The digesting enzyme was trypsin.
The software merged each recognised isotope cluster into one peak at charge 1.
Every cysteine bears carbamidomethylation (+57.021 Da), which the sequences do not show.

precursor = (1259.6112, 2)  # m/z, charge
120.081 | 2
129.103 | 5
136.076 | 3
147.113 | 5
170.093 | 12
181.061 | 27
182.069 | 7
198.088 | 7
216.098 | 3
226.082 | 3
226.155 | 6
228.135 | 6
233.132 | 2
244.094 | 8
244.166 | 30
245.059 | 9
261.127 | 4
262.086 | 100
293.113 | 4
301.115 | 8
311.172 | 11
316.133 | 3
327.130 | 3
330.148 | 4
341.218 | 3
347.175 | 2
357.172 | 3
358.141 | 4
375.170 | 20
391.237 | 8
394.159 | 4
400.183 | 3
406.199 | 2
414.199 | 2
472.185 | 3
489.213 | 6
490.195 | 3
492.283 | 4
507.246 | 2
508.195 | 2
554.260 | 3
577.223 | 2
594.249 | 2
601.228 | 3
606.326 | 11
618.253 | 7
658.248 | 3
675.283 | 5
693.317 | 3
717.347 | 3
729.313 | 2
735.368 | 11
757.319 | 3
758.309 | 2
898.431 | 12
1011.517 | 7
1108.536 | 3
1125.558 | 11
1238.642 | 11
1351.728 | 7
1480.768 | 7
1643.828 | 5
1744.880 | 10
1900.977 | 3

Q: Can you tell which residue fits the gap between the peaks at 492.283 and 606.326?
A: For a gap of 114.043, the match is asparagine (N), with residue mass 114.043.

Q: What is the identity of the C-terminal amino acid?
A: That is lysine (K).

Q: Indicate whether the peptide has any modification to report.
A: Yes, specifically oxidation on M2.

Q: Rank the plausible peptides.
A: NM[Oxidation]INEGVTYEILNLYENTFPK
Confidence in the match: confident, 99%

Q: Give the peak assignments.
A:
ion	m/z
F immonium	120.081
y1-H2O	129.103
Y immonium	136.076
y1	147.113
b2-CH4SO	198.088
int(NT)	216.098
int(NE-H2O)	226.082
y2-H2O	226.155
int(IN)	228.135
int(M[Oxidation]I-CO)	233.132
int(NE)	244.094
y2	244.166
b2-NH3	245.059
int(M[Oxidation]I)	261.127
b2	262.086
int(YE)	293.113
int(NEG)	301.115
b3-CH4SO	311.172
int(ILN)	341.218
a3	347.175
b3-NH3	358.141
b3	375.170
y3	391.237
int(TYE)	394.159
int(NEGV)	400.183
int(YEI)	406.199
int(INEG)	414.199
b4-NH3	472.185
b4	489.213
y4	492.283
int(TYEI)	507.246
b5-CH4SO	554.260
b5-NH3	601.228
y5	606.326
b5	618.253
b6-NH3	658.248
b6	675.283
y6	735.368
b7-NH3	757.319
y7	898.431
y8	1011.517
y9-NH3	1108.536
y9	1125.558
y10	1238.642
y11	1351.728
y12	1480.768
y13	1643.828
y14	1744.880
y16	1900.977

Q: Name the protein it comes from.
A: Eukaryotic translation initiation factor 3 subunit L (LOC118272766, A0A2H1X138, Spodoptera frugiperda), residues 52 to 72 (shared; other genes: 1).

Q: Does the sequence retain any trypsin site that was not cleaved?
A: No missed cleavages.

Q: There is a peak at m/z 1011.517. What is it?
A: The ion at m/z 1011.517 is y8, corresponding to the last 8 residues (LYENTFPK), charge 1+.